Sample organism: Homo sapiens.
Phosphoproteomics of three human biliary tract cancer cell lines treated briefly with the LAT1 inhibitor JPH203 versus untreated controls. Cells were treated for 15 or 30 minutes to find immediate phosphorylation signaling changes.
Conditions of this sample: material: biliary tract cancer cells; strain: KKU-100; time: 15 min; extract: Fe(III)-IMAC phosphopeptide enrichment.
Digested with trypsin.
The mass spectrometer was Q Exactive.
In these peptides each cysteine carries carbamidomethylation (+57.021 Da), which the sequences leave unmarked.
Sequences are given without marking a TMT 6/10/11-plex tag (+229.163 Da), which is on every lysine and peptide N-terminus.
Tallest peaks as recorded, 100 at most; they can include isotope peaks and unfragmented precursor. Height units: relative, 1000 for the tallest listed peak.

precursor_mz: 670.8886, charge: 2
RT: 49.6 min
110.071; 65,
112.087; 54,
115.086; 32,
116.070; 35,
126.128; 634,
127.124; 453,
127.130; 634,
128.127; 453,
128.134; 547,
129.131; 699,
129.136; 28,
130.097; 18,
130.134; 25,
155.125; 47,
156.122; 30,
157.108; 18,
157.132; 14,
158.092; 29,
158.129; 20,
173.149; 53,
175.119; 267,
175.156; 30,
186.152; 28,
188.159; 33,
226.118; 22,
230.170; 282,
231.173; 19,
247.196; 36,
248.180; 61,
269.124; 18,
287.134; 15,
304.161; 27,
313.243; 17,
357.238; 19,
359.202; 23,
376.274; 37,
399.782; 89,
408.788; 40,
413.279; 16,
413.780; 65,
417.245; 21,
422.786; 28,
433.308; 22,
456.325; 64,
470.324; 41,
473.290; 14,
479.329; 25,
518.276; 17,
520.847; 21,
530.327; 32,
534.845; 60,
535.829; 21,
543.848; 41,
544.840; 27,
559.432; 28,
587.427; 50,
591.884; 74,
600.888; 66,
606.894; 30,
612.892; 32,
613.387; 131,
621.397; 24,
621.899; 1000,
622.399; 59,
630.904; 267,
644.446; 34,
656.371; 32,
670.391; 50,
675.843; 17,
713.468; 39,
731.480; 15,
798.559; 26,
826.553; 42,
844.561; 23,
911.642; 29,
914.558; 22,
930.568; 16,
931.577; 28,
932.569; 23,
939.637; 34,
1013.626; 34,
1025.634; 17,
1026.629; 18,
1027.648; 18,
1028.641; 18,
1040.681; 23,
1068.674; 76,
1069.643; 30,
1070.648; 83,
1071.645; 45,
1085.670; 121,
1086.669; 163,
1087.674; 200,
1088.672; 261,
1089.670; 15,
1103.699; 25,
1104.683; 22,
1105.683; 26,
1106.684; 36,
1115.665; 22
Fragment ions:
ion	m/z
y1	175.119
y2	304.161
y3	417.245
y4	530.327
b1	587.427
b2	644.446
y1-H2O	157.108
y1-NH3	158.092
y2-NH3	287.134
y6-H3PO4	656.371
b3-H3PO4	713.468
b4-H3PO4	826.553
b4-H3PO4++	413.780
b5-H3PO4	939.637
b5-H3PO4++	470.324
b6-H3PO4	1068.674
b6-H3PO4++	534.845
a1	559.432
prec-H3PO4++	621.899
imm. R-NH3	112.087
cleaved tag	230.170
reporter ion	126.128
reporter ion	127.124
reporter ion	127.130
reporter ion	128.127
reporter ion	128.134
reporter ion	129.131
reporter ion	129.136
reporter ion	130.134
cleaved tag iso1	231.173
prec-H3PO4++ iso1	622.399
Best match: KGS[Phospho]LIER
Reliability: 99%
Not ruled out: none
PTMs: phosphorylation on S3; Calculated monoisotopic mass: 1339.7630 Da; Bond coverage: 6 of 6; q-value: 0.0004; Protein: Ubiquitin carboxyl-terminal hydrolase 54 (USP54, Q70EL1); Protein's organism: Homo sapiens; Residues whose order the peaks leave open: none